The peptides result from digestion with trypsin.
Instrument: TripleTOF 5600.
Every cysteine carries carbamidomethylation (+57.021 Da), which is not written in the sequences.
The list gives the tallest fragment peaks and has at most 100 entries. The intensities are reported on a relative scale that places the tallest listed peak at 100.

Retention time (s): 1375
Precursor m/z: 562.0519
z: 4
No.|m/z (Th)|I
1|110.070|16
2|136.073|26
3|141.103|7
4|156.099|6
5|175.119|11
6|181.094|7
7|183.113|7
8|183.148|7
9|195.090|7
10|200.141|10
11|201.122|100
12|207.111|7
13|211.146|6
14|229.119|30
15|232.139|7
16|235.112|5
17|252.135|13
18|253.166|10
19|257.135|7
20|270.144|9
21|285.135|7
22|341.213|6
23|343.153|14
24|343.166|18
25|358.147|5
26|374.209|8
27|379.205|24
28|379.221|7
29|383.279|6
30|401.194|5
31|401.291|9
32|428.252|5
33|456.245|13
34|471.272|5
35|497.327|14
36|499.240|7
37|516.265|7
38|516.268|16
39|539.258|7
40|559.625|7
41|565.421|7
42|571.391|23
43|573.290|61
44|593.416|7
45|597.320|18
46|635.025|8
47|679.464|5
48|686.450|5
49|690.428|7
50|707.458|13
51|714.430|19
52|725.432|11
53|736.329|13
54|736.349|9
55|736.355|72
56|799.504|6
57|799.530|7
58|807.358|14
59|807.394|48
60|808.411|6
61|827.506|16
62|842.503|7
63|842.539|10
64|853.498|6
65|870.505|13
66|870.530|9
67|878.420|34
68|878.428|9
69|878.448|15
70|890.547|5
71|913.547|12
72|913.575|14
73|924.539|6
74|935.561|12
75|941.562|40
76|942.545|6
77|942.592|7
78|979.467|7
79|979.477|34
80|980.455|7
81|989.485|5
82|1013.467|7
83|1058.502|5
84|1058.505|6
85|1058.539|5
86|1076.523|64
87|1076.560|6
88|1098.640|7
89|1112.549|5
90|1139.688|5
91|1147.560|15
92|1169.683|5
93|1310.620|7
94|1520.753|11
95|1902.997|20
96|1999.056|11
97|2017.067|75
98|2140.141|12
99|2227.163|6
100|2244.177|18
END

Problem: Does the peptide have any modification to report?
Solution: None to report.

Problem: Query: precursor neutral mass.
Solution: From (m/z − 1.00728) × 4 we get 2244.178 Da.

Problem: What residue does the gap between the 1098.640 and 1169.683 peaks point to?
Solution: Observed difference: 71.043. Matching residue: alanine (A). Residue mass: 71.037.

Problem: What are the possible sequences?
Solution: DLNLLRPIYAPTAAYGHFGR (prob. 99%)

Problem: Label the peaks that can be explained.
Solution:
mz,ion
201.12,a2
2017.07,y18
736.36,y6
1076.52,y10
573.29,y5
807.39,y7
979.48,y9
229.12,b2
136.07,imm Y
379.21,y3
1903.00,y17
597.32,y16(3+)
343.17,b3
110.07,imm H
516.27,y4
1147.56,y11
456.25,b4
252.14,internal-APT-H2O
935.56,b8
175.12,y1
1999.06,y18-H2O
725.43,b6
1520.75,y14
270.14,internal-APT
878.43,y8
374.21,internal-PIY
635.03,y17(3+)
232.14,y2
1098.64,b9
285.14,internal-HF
559.63,y15(3+)
1310.62,y12
183.15,internal-PI-CO
499.24,y4-NH3
383.28,internal-LLR
211.15,internal-PI
1058.51,y10-H2O
428.25,a4
1169.68,b10

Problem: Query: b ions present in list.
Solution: b2, b3, b4, b6, b8, b9 and b10.